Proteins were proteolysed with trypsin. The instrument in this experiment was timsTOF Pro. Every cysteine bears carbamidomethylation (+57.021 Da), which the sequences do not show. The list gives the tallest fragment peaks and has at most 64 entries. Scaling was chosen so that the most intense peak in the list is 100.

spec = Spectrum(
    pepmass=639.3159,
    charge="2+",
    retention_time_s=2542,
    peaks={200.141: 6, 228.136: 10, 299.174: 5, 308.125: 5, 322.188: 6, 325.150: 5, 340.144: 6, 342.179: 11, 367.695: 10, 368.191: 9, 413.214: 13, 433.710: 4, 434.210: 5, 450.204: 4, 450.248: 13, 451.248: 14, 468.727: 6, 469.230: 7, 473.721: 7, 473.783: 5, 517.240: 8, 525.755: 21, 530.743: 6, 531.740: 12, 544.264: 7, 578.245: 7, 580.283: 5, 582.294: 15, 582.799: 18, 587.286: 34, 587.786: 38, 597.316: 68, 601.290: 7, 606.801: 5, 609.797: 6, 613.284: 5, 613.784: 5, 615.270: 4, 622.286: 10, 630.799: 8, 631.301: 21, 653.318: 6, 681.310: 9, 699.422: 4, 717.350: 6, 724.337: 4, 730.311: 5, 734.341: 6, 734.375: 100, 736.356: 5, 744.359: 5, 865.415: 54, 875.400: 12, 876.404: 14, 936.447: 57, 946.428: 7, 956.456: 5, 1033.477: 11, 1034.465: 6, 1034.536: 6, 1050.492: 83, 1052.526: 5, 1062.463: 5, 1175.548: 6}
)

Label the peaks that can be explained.
mz,ion
322.188,y2
450.248,y3
597.316,y4
734.375,y5
367.695,y5++
865.415,y6
936.447,y7
468.727,y7++
1050.492,y8
525.755,y8++
582.294,y9++
228.136,b2
342.179,b3
413.214,b4
544.264,b5
681.310,b6
956.456,b8
580.283,y4-NH3
717.350,y5-NH3
1033.477,y8-NH3
517.240,y8-NH3++
325.150,b3-NH3
200.141,a2
653.318,a6
630.799,p-NH3++
299.174,int LNA
340.144,int AMH
469.230,y7++ isotope
582.799,y9++ isotope

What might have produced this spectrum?
NLNAMHFQFR
Reliability: confident, 99%
Other contenders: none in contention

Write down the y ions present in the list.
y2, y3, y4, y5, y6, y7, y8 and y9.

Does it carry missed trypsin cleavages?
The peptide contains none.

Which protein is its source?
Insulin-degrading enzyme (EDS130_LOCUS17987, A0A814LAG0, Adineta ricciae), residues 385 to 394; the same sequence is also encoded elsewhere (other genes: 8).